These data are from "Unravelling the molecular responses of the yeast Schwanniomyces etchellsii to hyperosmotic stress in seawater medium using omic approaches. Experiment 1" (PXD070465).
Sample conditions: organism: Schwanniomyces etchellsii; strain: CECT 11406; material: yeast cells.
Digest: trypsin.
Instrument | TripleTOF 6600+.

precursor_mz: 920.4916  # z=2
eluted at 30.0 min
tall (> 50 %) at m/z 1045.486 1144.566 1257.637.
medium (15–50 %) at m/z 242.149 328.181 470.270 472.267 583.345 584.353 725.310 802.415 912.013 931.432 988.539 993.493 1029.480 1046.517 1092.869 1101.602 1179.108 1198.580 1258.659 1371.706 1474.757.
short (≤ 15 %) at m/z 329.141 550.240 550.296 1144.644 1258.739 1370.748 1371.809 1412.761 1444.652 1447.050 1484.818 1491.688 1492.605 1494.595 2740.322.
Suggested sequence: QIDLLIVNEGEAADIAR (90%)
PTMs: none
Theoretical neutral mass: 1838.9738 Da
Precursor error: -2.8 ppm
Share of listed intensity explained: 38%
Observed mass: 1838.969 Da
Order not shown by the fragments: Q1-I2, D3-L4, G10-R17
Annotated peaks: 242.149 = b2, 583.345 = b5, 802.415 = y8, 931.432 = y9, 1045.486 = y10, 1144.566 = y11, 1257.637 = y12, 1370.748 = y13